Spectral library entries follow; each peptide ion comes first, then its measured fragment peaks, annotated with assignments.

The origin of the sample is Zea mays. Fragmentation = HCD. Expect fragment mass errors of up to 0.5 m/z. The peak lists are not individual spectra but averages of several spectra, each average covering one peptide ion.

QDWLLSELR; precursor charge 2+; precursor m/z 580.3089
120.1 8
130.1 11
136.1 18
158.1 6 y1-NH3
159.1 44 imm. W
175.1 24 y1
181.1 10
182.1 8
187.1 13
198.1 18
199.1 9
216.0 9 a2
226.1 28 b2-H2O
227.1 15
244.0 22 b2
249.1 6
271.1 9 y2-NH3
272.1 10
288.2 41 y2
330.1 6
385.1 14
395.1 11
412.1 11 b3-H2O
413.1 28 b3-NH3
417.2 8 y3
430.1 14 b3
498.2 7
504.3 65 y4
505.2 13 y4 M+1
525.2 7 b4-H2O
526.2 9 b4-NH3
571.4 52 p-H2O(2+)
617.3 100 y5
618.3 27 y5 M+1
730.4 53 y6
731.4 19 y6 M+1
916.5 47 y7
917.5 27 y7 M+1
1031.5 12 y8
1032.5 8 y8 M+1
ID confidence: near certain